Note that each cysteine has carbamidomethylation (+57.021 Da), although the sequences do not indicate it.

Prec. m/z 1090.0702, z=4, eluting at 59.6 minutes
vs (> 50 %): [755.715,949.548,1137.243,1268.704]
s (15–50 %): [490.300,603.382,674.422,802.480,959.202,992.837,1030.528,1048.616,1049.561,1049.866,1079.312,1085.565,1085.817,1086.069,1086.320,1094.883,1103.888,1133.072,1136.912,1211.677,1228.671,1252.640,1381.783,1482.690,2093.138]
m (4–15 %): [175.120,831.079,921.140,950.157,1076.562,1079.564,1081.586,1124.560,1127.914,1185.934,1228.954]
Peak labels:
* 175.12 = y(1)
* 490.30 = y(4)
* 603.38 = y(5)
* 674.42 = y(6)
* 802.48 = y(7)
* 949.55 = y(8)
* 1048.62 = y(9)
* 1211.68 = y(10)
* 1268.70 = y(11)
* 1381.78 = y(12)
* 2093.14 = y(19)
* 959.20 = y(25) 3+
* 1482.69 = b(13)
* 1133.07 = b(19) 2+
* 755.72 = b(19) 3+
* 831.08 = b(21) 3+
* 992.84 = b(26) 3+
* 1030.53 = b(27) 3+
* 1103.89 = b(29) 3+
* 1136.91 = b(30) 3+
* 1185.93 = b(31) 3+
* 1124.56 = b(19)-NH3 2+
* 1085.57 = p-H2O 4+
* 1085.82 = p-NH3 4+
* 1086.07 = p-NH3 4+ 13C
* 1086.32 = p-NH3 4+ 13C2
* 1137.24 = b(30) 3+ 13C
Candidate sequences:
#1 GPSFPEPLREEQDLERLRDPEVVASELGYVFQAITLTR (90%)
Formula: C194H306N52O62; Monoisotopic mass: 4356.2390 Da; Precursor mass error: +2.9 ppm; Matched intensity: 82%; Protein: Uroporphyrinogen decarboxylase (UROD, P06132); Protein positions: 105-142; Protein's organism: Homo sapiens; Order not shown by the fragments: G1-D13, L14-D19, P20-E21, V22-E26, T35-T37

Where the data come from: The material is from Homo sapiens. Digestion of the proteins employed trypsin. Which fragmentation method? HCD.